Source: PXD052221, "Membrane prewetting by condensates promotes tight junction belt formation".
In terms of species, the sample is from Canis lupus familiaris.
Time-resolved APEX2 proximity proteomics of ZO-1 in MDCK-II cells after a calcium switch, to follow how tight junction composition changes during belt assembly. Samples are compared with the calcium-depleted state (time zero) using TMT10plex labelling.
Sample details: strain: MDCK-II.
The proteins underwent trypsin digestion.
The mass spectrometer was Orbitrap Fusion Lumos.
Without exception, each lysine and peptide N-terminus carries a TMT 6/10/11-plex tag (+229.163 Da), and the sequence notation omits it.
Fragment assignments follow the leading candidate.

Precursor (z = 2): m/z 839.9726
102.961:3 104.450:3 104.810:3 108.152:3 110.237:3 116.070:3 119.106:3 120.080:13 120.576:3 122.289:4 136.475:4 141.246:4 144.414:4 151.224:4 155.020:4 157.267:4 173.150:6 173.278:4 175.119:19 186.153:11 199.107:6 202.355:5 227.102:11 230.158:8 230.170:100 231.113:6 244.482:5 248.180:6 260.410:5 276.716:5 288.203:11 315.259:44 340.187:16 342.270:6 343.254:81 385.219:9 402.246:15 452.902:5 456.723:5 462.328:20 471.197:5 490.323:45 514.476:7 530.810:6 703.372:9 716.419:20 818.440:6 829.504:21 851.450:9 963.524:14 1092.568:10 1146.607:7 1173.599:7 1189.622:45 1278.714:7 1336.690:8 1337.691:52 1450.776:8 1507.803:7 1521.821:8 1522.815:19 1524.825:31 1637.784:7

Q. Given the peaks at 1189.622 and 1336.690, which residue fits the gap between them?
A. The two peaks differ by 147.068; this matches phenylalanine (F), residue mass 147.068.

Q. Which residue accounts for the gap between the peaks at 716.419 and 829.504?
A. For a gap of 113.085, the match is leucine or isoleucine (L/I), with residue mass 113.084.

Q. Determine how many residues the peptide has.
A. 12 residues in total.

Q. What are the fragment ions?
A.
ion	m/z
y(1) +R	175.12
y(2) +L	288.20
y(3) +N	402.25
y(6) +TAE	703.37
y(8) +LF	963.52
y(9) +E	1092.57
y(10) +P	1189.62
y(11) +F	1336.69
b(1) +L	343.25
b(2) +F	490.32
b(4) +PE	716.42
b(5) +L	829.50
y(3)-NH3	385.22
a(1)	315.26
a(2)	462.33
int(PE-CO)	199.11
int(PE)	227.10
int(PEL)	340.19
immonium F	120.08
cleaved tag	230.17

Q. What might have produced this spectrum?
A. LFPELFTAENLR, probability 99%

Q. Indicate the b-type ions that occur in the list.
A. b1, b2, b4 and b5.

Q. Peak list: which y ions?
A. y1, y2, y3, y6, y8, y9, y10 and y11.

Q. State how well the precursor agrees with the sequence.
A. The m/z should be 839.9719 in theory, so the error is +0.8 ppm.